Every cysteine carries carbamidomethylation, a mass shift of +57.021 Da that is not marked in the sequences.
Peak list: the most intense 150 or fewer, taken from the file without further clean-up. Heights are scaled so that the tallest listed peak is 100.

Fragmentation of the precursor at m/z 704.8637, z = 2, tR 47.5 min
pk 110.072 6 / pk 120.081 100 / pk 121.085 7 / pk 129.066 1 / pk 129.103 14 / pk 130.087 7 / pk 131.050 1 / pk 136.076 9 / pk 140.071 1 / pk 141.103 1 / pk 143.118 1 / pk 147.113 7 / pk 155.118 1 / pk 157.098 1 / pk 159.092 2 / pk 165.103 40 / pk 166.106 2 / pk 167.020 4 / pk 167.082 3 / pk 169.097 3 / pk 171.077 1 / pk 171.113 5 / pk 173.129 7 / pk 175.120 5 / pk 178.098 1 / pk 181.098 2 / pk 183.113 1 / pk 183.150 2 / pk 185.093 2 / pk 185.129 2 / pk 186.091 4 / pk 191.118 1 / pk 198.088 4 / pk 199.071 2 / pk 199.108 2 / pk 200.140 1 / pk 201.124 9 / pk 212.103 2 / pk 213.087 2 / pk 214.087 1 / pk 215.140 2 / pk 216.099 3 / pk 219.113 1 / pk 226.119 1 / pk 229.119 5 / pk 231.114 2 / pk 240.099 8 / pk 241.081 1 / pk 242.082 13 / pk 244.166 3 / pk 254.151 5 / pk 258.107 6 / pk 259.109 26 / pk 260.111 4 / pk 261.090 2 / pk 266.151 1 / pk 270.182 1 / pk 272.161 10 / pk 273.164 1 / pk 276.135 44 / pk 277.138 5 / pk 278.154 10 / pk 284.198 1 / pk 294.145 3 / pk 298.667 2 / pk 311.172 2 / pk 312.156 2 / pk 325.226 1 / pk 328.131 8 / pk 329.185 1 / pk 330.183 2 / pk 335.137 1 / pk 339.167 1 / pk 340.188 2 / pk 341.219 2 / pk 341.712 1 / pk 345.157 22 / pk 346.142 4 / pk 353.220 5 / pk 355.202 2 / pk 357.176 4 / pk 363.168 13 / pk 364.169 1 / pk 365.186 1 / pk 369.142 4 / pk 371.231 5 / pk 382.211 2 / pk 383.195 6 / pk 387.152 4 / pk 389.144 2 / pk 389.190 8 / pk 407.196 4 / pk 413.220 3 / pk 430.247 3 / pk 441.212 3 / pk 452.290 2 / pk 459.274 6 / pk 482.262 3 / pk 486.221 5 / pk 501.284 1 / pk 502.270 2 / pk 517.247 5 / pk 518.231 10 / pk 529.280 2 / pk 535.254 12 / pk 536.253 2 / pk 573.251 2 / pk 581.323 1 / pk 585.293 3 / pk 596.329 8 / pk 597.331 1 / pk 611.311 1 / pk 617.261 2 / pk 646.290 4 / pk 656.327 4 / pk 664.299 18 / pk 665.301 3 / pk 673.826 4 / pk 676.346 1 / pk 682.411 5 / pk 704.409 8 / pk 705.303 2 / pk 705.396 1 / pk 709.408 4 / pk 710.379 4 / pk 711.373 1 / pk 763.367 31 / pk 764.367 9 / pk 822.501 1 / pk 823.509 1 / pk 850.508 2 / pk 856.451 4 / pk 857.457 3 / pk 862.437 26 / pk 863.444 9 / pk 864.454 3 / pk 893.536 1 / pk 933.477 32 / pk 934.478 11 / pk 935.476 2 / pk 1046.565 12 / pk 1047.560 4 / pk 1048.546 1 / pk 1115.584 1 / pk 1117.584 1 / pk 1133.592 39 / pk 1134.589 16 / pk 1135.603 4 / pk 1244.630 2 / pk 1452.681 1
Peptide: FQSLAVVEQEMK
Confidence: 0.99
Molecular formula: C62H101N15O20S; Intensity explained: 70%; Cleavages seen: 10 of 11; Species: Homo sapiens; Observed mass: 1407.713 Da; Order not fixed by the main ion series: F1-Q2
Matched peaks: y1 147.113, y2 278.154, y3 407.196, y4 535.254, y5 664.299, y6 763.367, y7 862.437, y8 933.477, y9 1046.565, y10 1133.592, b2 276.135, b3 363.168, y1-H2O 129.103, y1-NH3 130.087, y3-H2O 389.190, y4-H2O 517.247, y4-NH3 518.231, y5-H2O 646.290, y10-H2O 1115.584, y11-NH3 1244.630, b2-NH3 259.109, b3-H2O 345.157, b3-NH3 346.142, b5-H2O 529.280, internal AV-CO 143.118, internal AV 171.113, internal SL-CO 173.129, internal SL-H2O 183.113, internal LA 185.129, internal QS-H2O 198.088, internal SL 201.124, internal QS 216.099, internal VE 229.119, internal EQ-H2O 240.099, internal SLA-H2O 254.151, internal EQ 258.107, internal EM 261.090, internal AVV 270.182, internal SLA 272.161, internal LAV 284.198, internal QSL-H2O 311.172, internal QSL 329.185, internal VEQ-H2O 339.167, internal VEQ 357.176, internal EQE-H2O 369.142, internal SLAV 371.231, internal EQE 387.152, internal VEQE 486.221, imm(F) 120.081, imm(F) 13C 121.085, b2-NH3 13C 260.111, internal SLA 13C 273.164, b2 13C 277.138, b3 13C 364.169, y4 13C 536.253, y5 13C 665.301, y6 13C 764.367, y7 13C 863.444, y7 13C2 864.454, y8 13C 934.478, y8 13C2 935.476, y9 13C 1047.560, y10 13C 1134.589

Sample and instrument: Sample organism: Homo sapiens. Fragmentation was done with HCD.